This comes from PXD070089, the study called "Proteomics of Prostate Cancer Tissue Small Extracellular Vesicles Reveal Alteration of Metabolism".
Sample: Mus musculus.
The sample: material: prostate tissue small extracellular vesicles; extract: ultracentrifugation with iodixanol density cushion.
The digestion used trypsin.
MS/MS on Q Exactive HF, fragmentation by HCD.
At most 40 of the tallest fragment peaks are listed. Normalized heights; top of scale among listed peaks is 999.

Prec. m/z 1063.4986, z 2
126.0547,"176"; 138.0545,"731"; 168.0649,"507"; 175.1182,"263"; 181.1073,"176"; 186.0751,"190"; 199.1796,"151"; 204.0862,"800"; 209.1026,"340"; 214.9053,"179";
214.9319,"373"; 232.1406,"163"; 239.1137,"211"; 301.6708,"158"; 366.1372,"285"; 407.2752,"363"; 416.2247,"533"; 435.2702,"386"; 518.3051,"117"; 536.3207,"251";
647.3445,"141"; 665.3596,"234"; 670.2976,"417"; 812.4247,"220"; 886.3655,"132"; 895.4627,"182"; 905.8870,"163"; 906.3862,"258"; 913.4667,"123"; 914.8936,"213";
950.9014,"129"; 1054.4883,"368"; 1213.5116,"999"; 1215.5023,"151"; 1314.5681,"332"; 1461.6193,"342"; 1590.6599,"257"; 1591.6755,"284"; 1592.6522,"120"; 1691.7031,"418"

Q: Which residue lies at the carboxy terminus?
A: That is arginine (R).

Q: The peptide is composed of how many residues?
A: Peptide length = 18 residues.

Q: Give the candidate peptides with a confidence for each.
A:
1. ILAHTEFTPTETDTYAC(cam)R 0.99

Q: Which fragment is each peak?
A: [(175.12, "y1+"), (181.11, "int. AH-CO"), (199.18, "a2+"), (209.10, "int. AH"), (239.11, "int. HT"), (407.28, "a4+"), (435.27, "b4+"), (518.31, "b5-H2O+"), (536.32, "b5+"), (647.34, "b6-H2O+"), (665.36, "b6+"), (670.30, "y5+"), (812.42, "b7+"), (886.37, "y7+"), (895.46, "b8-H2O+"), (905.89, "y15-H2O++"), (906.39, "y15-NH3++"), (913.47, "b8+"), (914.89, "y15++"), (1054.49, "p-H2O++"), (1213.51, "y10+"), (1314.57, "y11+"), (1461.62, "y12+"), (1590.66, "y13+"), (1591.68, "y13+ iso1"), (1691.70, "y14+")]

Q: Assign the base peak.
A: That peak, m/z 1213.5116, is y10+: the last 10 residues (PTETDTYACR), charge 1+.

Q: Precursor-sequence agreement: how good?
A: Expected m/z 1063.4966; deviation +1.9 ppm.